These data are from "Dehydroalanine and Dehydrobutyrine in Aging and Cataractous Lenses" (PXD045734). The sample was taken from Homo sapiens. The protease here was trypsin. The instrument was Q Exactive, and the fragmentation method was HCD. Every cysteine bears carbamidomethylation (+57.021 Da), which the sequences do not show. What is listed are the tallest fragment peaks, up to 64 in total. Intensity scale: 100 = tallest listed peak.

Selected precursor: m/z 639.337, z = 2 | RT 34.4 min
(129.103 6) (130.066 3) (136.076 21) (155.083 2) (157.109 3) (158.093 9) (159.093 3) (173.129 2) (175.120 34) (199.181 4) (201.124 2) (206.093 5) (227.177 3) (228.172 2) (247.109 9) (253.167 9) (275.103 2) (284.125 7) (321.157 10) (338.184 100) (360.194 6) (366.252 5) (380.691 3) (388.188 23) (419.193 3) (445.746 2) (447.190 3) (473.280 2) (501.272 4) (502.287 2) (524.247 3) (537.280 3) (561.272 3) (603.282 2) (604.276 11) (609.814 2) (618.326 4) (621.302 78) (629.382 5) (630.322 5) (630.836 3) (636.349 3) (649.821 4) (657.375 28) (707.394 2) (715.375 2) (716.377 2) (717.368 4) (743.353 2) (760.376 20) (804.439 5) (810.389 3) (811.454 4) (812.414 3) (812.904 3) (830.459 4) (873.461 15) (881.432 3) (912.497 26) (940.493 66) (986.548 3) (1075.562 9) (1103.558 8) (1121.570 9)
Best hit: [Gln->pyro-Glu]-QYLLRPGEYR (confidence 99%)
Modifications: cyclisation to pyroglutamate on the N-terminus
Monoisotopic mass: 1276.6564 Da
Bond coverage: 8 of 9
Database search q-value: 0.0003
Species: Homo sapiens
Measured neutral mass: 1276.659 Da
Stretches of unproven order: Q1-Y2
Explained peaks:
(129.103 6)(n/a) (130.066 3)(n/a) (136.076 21)(imm. Y) (155.083 2)(internal PG) (157.109 3)(y1-H2O) (158.093 9)(y1-NH3) (159.093 3)(n/a) (173.129 2)(n/a) (175.120 34)(y1) (199.181 4)(internal LL-CO) (201.124 2)(n/a) (206.093 5)(n/a) (227.177 3)(internal LL) (228.172 2)(n/a) (247.109 9)(a2) (253.167 9)(n/a) (275.103 2)(b2) (284.125 7)(internal PGE) (321.157 10)(y2-NH3) (338.184 100)(y2) (360.194 6)(a3) (366.252 5)(n/a) (380.691 3)(y6-NH3(2+)) (388.188 23)(b3) (419.193 3)(n/a) (445.746 2)(y7(2+)) (447.190 3)(internal PGEY) (473.280 2)(a4) (501.272 4)(b4) (502.287 2)(y8(2+)) (524.247 3)(y4) (537.280 3)(n/a) (561.272 3)(n/a) (603.282 2)(n/a) (604.276 11)(y5-NH3) (609.814 2)(n/a) (618.326 4)(n/a) (621.302 78)(y5) (629.382 5)(a5) (630.322 5)(n/a) (630.836 3)(n/a) (636.349 3)(n/a) (649.821 4)(n/a) (657.375 28)(b5) (707.394 2)(n/a) (715.375 2)(n/a) (716.377 2)(n/a) (717.368 4)(n/a) (743.353 2)(n/a) (760.376 20)(y6-NH3) (804.439 5)(n/a) (810.389 3)(n/a) (811.454 4)(b7) (812.414 3)(n/a) (812.904 3)(n/a) (830.459 4)(n/a) (873.461 15)(y7-NH3) (881.432 3)(n/a) (912.497 26)(a8) (940.493 66)(b8) (986.548 3)(y8-NH3) (1075.562 9)(a9) (1103.558 8)(b9) (1121.570 9)(n/a)